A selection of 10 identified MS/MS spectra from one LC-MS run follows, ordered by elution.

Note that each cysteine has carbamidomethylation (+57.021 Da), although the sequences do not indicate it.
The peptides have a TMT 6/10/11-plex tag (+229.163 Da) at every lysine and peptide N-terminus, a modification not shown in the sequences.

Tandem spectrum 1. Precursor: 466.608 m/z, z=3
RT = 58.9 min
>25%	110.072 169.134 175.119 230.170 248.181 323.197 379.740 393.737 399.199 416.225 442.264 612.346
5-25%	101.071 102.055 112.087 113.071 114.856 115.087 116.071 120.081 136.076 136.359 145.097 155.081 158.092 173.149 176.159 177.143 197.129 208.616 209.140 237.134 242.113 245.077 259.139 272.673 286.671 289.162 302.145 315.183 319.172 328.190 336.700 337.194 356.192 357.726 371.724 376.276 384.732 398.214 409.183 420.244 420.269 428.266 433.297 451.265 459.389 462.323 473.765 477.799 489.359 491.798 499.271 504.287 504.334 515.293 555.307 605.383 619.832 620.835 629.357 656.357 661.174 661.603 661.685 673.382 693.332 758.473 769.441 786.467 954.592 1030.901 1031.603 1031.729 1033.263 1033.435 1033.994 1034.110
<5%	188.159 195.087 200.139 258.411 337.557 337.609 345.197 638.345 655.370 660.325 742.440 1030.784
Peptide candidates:
* RGETLPVPGSR (0.99)
Monoisotopic mass: 1396.7990 Da
Precursor neutral mass: 1396.802 Da
Fragment ions: 175.12 y_1 | 319.17 y_3 | 416.23 y_4 | 208.62 y_4(2+) | 515.29 y_5 | 612.35 y_6 | 286.67 b_3(2+) | 673.38 b_4 | 337.19 b_4(2+) | 786.47 b_5 | 393.74 b_5(2+) | 442.26 b_6(2+) | 491.80 b_7(2+) | 158.09 y_1-NH3 | 302.15 y_3-NH3 | 398.21 y_4-H2O | 399.20 y_4-NH3 | 555.31 b_3-NH3 | 655.37 b_4-H2O | 656.36 b_4-NH3 | 328.19 b_4-H2O(2+) | 769.44 b_5-NH3 | 384.73 b_5-H2O(2+) | 758.47 a_5 | 242.11 int(PGS) | 102.06 immonium E | 112.09 immonium R-NH3 | 230.17 intact tag

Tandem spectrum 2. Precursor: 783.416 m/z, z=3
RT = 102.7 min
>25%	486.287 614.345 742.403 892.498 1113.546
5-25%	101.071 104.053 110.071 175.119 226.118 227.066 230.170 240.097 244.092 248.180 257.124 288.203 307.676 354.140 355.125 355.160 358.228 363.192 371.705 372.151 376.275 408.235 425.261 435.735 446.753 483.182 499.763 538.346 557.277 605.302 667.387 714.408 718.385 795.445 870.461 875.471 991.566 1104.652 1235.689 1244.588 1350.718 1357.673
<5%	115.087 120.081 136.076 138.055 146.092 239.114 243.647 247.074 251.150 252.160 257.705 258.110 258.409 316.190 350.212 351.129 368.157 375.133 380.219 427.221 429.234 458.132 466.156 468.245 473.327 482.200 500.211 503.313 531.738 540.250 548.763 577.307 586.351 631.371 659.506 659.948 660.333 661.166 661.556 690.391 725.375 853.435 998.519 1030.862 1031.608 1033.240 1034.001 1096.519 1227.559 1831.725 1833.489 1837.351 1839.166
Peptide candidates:
* QQQQQQDMLVPQELHLR (0.99)
Monoisotopic mass: 2347.2270 Da
Precursor neutral mass: 2347.226 Da
Fragment ions: 175.12 y_1 | 288.20 y_2 | 425.26 y_3 | 538.35 y_4 | 667.39 y_5 | 795.45 y_6 | 892.50 y_7 | 446.75 y_7(2+) | 991.57 y_8 | 1104.65 y_9 | 1235.69 y_10 | 1350.72 y_11 | 358.23 b_1 | 486.29 b_2 | 614.35 b_3 | 742.40 b_4 | 870.46 b_5 | 998.52 b_6 | 1113.55 b_7 | 1244.59 b_8 | 1357.67 b_9 | 408.24 y_3-NH3 | 875.47 y_7-NH3 | 725.38 b_4-NH3 | 853.44 b_5-NH3 | 1096.52 b_7-NH3 | 1227.56 b_8-NH3 | 586.35 a_3 | 714.41 a_4 | 226.12 int(PQ) | 240.10 int(QE-H2O) | 244.09 int(QD) | 247.07 int(DM) | 251.15 int(LH) | 257.12 int(QQ) | 258.11 int(QE) | 355.16 int(PQE) | 372.15 int(QQD) | 375.13 int(QDM) | 468.25 int(PQEL) | 500.21 int(QQQD) | 605.30 int(PQELH) | 718.39 int(PQELHL) | 101.07 immonium Q | 104.05 immonium M | 110.07 immonium H | 230.17 intact tag

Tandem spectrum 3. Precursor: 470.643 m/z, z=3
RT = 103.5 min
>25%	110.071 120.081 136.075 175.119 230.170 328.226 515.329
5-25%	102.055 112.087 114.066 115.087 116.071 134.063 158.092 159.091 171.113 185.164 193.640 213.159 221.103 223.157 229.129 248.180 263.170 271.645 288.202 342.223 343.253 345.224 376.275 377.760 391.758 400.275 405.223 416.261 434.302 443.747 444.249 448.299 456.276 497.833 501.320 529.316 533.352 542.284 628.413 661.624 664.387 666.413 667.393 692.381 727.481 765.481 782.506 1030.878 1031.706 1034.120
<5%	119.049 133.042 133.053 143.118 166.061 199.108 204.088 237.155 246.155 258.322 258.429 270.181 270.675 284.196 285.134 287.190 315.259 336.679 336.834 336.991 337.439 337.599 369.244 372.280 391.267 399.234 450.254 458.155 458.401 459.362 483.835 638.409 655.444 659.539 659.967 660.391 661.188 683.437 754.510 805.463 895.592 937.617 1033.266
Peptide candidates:
* RSPLVLVAVAR (0.99)
Monoisotopic mass: 1408.9081 Da
Precursor neutral mass: 1408.907 Da
Fragment ions: 175.12 y_1 | 246.16 y_2 | 345.22 y_3 | 416.26 y_4 | 515.33 y_5 | 628.41 y_6 | 727.48 y_7 | 937.62 y_9 | 193.64 b_1(2+) | 237.16 b_2(2+) | 683.44 b_4 | 342.22 b_4(2+) | 782.51 b_5 | 391.76 b_5(2+) | 895.59 b_6 | 448.30 b_6(2+) | 497.83 b_7(2+) | 533.35 b_8(2+) | 158.09 y_1-NH3 | 229.13 y_2-NH3 | 399.23 y_4-NH3 | 456.28 b_2-NH3 | 666.41 b_4-NH3 | 765.48 b_5-NH3 | 655.44 a_4 | 754.51 a_5 | 270.18 int(VAV) | 284.20 int(LVA) | 112.09 immonium R-NH3 | 230.17 intact tag

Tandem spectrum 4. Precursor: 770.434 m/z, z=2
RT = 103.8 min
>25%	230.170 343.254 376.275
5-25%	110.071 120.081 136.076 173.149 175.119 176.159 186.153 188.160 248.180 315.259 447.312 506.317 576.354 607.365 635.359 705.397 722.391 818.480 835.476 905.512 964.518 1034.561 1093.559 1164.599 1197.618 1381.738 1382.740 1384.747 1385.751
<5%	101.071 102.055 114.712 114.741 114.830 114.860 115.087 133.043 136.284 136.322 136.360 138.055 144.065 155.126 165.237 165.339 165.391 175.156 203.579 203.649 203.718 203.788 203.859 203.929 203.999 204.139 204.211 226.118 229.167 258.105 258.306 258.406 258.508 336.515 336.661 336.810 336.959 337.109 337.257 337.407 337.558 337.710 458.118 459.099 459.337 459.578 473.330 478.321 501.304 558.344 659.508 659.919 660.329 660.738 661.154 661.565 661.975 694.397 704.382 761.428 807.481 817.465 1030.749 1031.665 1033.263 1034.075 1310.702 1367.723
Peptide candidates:
* IYESIEEAK (0.99)
Monoisotopic mass: 1538.8598 Da
Precursor neutral mass: 1538.853 Da
Fragment ions: 376.28 y_1 | 447.31 y_2 | 576.35 y_3 | 705.40 y_4 | 818.48 y_5 | 905.51 y_6 | 1034.56 y_7 | 1197.62 y_8 | 343.25 b_1 | 506.32 b_2 | 635.36 b_3 | 722.39 b_4 | 835.48 b_5 | 964.52 b_6 | 1093.56 b_7 | 1164.60 b_8 | 558.34 y_3-H2O | 704.38 b_4-H2O | 817.47 b_5-H2O | 315.26 a_1 | 478.32 a_2 | 607.37 a_3 | 694.40 a_4 | 807.48 a_5 | 761.43 precursor-H2O(2+) | 102.06 immonium E | 136.08 immonium Y | 230.17 intact tag

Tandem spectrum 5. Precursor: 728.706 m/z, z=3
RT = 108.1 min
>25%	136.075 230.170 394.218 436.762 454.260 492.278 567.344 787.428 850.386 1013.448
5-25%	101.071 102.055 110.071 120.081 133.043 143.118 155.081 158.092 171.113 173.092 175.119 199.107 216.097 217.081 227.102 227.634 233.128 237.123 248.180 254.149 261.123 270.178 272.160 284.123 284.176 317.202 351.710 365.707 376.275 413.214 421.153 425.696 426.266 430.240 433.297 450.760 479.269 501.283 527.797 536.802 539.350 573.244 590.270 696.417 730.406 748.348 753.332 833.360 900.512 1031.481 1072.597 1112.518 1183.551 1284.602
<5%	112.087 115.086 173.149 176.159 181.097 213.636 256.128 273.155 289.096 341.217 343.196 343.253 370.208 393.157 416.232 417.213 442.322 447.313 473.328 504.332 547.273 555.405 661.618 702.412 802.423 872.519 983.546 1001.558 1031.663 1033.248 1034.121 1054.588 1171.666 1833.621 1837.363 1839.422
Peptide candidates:
* SHLYGITAVYPYCPTGR (0.99)
Monoisotopic mass: 2183.1037 Da
Precursor neutral mass: 2183.096 Da
Fragment ions: 175.12 y_1 | 430.24 y_4 | 590.27 y_5 | 753.33 y_6 | 850.39 y_7 | 425.70 y_7(2+) | 1013.45 y_8 | 1112.52 y_9 | 1183.55 y_10 | 1284.60 y_11 | 317.20 b_1 | 454.26 b_2 | 227.63 b_2(2+) | 567.34 b_3 | 284.18 b_3(2+) | 730.41 b_4 | 365.71 b_4(2+) | 787.43 b_5 | 394.22 b_5(2+) | 900.51 b_6 | 450.76 b_6(2+) | 1001.56 b_7 | 501.28 b_7(2+) | 1072.60 b_8 | 536.80 b_8(2+) | 1171.67 b_9 | 158.09 y_1-NH3 | 413.21 y_4-NH3 | 573.24 y_5-NH3 | 833.36 y_7-NH3 | 983.55 b_7-H2O | 492.28 b_7-H2O(2+) | 1054.59 b_8-H2O | 527.80 b_8-H2O(2+) | 426.27 a_2 | 539.35 a_3 | 702.41 a_4 | 872.52 a_6 | 143.12 int(GI-CO) | 155.08 int(TA-H2O) | 171.11 int(GI) | 173.09 int(TA) | 181.10 int(PT-H2O) | 199.11 int(PT) | 233.13 int(YP-CO) | 254.15 int(GIT-H2O) | 256.13 int(PTG) | 261.12 int(YP) | 272.16 int(GIT) | 343.20 int(GITA) | 421.15 int(PYC) | 110.07 immonium H | 112.09 immonium R-NH3 | 133.04 immonium C(cam) | 136.08 immonium Y | 230.17 intact tag

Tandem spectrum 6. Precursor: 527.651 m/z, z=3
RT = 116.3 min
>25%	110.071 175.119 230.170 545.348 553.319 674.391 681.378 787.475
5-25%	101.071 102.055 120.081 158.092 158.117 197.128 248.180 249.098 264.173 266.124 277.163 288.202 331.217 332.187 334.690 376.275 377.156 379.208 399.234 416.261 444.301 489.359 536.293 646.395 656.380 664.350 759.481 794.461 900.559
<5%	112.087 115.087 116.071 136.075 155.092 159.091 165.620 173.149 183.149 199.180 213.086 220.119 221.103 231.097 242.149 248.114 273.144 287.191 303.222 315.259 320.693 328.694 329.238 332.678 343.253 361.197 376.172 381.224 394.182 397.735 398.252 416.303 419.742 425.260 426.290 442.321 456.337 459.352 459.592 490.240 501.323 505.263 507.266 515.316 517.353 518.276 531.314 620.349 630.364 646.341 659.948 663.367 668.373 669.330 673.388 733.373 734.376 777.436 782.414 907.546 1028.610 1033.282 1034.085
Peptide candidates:
* TLTEILQHQIR (0.99)
Monoisotopic mass: 1579.9249 Da
Precursor neutral mass: 1579.931 Da
Fragment ions: 175.12 y_1 | 288.20 y_2 | 416.26 y_3 | 553.32 y_4 | 277.16 y_4(2+) | 681.38 y_5 | 794.46 y_6 | 397.74 y_6(2+) | 907.55 y_7 | 331.22 b_1 | 444.30 b_2 | 545.35 b_3 | 674.39 b_4 | 787.48 b_5 | 900.56 b_6 | 1028.61 b_7 | 158.09 y_1-NH3 | 398.25 y_3-H2O | 399.23 y_3-NH3 | 536.29 y_4-NH3 | 664.35 y_5-NH3 | 332.68 y_5-NH3(2+) | 777.44 y_6-NH3 | 426.29 b_2-H2O | 656.38 b_4-H2O | 303.22 a_1 | 416.30 a_2 | 517.35 a_3 | 646.40 a_4 | 759.48 a_5 | 213.09 int(TE-H2O) | 231.10 int(TE) | 242.15 int(LQ) | 266.12 int(QH) | 379.21 int(LQH) | 394.18 int(QHQ) | 507.27 int(LQHQ) | 101.07 immonium Q | 102.06 immonium E | 110.07 immonium H | 112.09 immonium R-NH3 | 230.17 intact tag

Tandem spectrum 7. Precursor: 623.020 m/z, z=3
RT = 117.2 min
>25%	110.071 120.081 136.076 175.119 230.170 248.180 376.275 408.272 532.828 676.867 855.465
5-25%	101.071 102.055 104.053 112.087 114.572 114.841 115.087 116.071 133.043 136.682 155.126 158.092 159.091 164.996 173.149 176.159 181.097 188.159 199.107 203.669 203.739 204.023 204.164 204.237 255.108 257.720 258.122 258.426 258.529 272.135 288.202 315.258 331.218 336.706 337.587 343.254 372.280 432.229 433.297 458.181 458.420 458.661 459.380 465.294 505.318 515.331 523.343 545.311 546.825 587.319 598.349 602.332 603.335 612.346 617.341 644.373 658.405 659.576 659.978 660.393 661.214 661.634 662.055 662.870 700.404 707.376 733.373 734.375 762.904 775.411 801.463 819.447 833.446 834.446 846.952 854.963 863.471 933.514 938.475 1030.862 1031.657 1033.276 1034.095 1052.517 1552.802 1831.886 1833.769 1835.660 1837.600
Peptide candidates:
* LKDNYMEILNR (0.99)
Monoisotopic mass: 1866.0439 Da
Precursor neutral mass: 1866.038 Da
Fragment ions: 175.12 y_1 | 515.33 y_4 | 644.37 y_5 | 775.41 y_6 | 938.48 y_7 | 1052.52 y_8 | 762.90 y_10(2+) | 343.25 b_1 | 408.27 b_3(2+) | 465.29 b_4(2+) | 546.83 b_5(2+) | 612.35 b_6(2+) | 676.87 b_7(2+) | 158.09 y_1-NH3 | 272.14 y_2-NH3 | 603.34 b_6-H2O(2+) | 315.26 a_1 | 617.34 precursor-NH3(3+) | 102.06 immonium E | 104.05 immonium M | 112.09 immonium R-NH3 | 136.08 immonium Y | 230.17 intact tag

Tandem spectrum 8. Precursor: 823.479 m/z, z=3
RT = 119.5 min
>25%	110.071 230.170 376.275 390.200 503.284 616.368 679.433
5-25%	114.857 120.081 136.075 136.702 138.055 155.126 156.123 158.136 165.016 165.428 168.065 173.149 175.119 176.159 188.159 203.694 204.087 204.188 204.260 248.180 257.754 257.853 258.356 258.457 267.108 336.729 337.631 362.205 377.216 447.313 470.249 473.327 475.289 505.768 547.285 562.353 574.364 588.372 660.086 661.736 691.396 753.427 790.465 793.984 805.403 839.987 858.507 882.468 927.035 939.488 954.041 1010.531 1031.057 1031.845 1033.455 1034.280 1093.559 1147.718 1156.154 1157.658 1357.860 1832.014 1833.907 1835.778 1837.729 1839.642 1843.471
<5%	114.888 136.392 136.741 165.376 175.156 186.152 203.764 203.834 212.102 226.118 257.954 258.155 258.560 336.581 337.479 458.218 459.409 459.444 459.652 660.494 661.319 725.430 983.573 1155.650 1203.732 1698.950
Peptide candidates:
* CLIHEGATPIKVEWK (0.99)
Monoisotopic mass: 2467.4230 Da
Precursor neutral mass: 2467.415 Da
Fragment ions: 376.28 y_1 | 562.35 y_2 | 691.40 y_3 | 790.47 y_4 | 1147.72 y_5 | 574.36 y_5(2+) | 1357.86 y_7 | 679.43 y_7(2+) | 793.98 y_10(2+) | 858.51 y_11(2+) | 927.04 y_12(2+) | 983.57 y_13(2+) | 390.20 b_1 | 503.28 b_2 | 616.37 b_3 | 753.43 b_4 | 377.22 b_4(2+) | 882.47 b_5 | 939.49 b_6 | 470.25 b_6(2+) | 1010.53 b_7 | 505.77 b_7(2+) | 839.99 b_11(2+) | 954.04 b_13(2+) | 1093.56 b_8-H2O | 547.29 b_8-H2O(2+) | 362.21 a_1 | 475.29 a_2 | 588.37 a_3 | 725.43 a_4 | 267.11 int(HE) | 110.07 immonium H | 230.17 intact tag

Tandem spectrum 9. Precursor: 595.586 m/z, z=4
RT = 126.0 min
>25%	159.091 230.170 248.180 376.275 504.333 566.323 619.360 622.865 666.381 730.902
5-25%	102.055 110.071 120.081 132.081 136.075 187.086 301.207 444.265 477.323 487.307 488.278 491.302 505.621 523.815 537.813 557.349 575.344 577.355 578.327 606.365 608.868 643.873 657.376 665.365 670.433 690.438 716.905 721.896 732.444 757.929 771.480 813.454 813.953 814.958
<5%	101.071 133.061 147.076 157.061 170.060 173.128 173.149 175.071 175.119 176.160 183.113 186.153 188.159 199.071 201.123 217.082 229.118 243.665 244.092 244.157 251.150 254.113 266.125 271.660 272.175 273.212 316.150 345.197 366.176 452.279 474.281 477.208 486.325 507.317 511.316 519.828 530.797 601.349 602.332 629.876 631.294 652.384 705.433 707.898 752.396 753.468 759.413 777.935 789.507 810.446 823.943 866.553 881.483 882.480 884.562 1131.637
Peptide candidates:
* DVLLTLHQHLDLSSSDK (0.99)
Monoisotopic mass: 2378.3211 Da
Precursor neutral mass: 2378.315 Da
Fragment ions: 376.28 y_1 | 491.30 y_2 | 665.37 y_4 | 752.40 y_5 | 345.20 b_1 | 444.27 b_2 | 557.35 b_3 | 670.43 b_4 | 771.48 b_5 | 884.56 b_6 | 511.32 b_7(2+) | 575.34 b_8(2+) | 643.87 b_9(2+) | 757.93 b_11(2+) | 505.62 b_11(3+) | 753.47 b_5-H2O | 866.55 b_6-H2O | 316.15 int(DLS) | 366.18 int(HLD) | 101.07 immonium Q | 110.07 immonium H | 230.17 intact tag

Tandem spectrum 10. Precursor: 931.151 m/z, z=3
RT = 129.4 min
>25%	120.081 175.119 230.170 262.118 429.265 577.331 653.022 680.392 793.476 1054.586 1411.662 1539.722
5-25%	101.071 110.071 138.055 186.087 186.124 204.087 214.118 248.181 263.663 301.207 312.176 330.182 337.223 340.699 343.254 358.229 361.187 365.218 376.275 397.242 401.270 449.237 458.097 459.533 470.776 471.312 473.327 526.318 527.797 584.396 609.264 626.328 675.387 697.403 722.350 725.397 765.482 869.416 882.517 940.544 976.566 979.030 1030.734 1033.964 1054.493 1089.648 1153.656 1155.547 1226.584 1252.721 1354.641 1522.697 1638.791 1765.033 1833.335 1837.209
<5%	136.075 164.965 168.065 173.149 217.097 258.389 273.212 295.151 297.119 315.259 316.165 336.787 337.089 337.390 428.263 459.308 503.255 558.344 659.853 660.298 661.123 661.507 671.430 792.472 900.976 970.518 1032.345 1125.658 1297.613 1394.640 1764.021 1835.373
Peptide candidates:
* AGAPPGLFNVVQGGAATGQFLCHHR (0.99)
Monoisotopic mass: 2790.4339 Da
Precursor neutral mass: 2790.431 Da
Fragment ions: 175.12 y_1 | 312.18 y_2 | 449.24 y_3 | 609.26 y_4 | 722.35 y_5 | 869.42 y_6 | 1054.49 y_8 | 1155.55 y_9 | 1226.58 y_10 | 1297.61 y_11 | 1354.64 y_12 | 1411.66 y_13 | 1539.72 y_14 | 1638.79 y_15 | 301.21 b_1 | 358.23 b_2 | 429.27 b_3 | 526.32 b_4 | 680.39 b_6 | 793.48 b_7 | 940.54 b_8 | 1054.59 b_9 | 1153.66 b_10 | 1252.72 b_11 | 295.15 y_2-NH3 | 1394.64 y_13-NH3 | 1522.70 y_14-NH3 | 273.21 a_1 | 401.27 a_3 | 765.48 a_7 | 1125.66 a_10 | 186.09 int(QG) | 186.12 int(NV-CO) | 214.12 int(NV) | 262.12 int(FN) | 361.19 int(FNV) | 365.22 int(PPGL) | 626.33 int(PPGLFN) | 101.07 immonium Q | 110.07 immonium H | 120.08 immonium F | 230.17 intact tag

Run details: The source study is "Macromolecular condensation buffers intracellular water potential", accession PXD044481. Source species: Mus musculus. Experimental condition: material: primary lung fibroblasts; tmt channels: control, hypoosmotic, hyperosmotic, low temperature, high temperature (duplicates) mixed in one run. Digested with trypsin. Peptides were fragmented with HCD and the spectra were recorded on Q Exactive.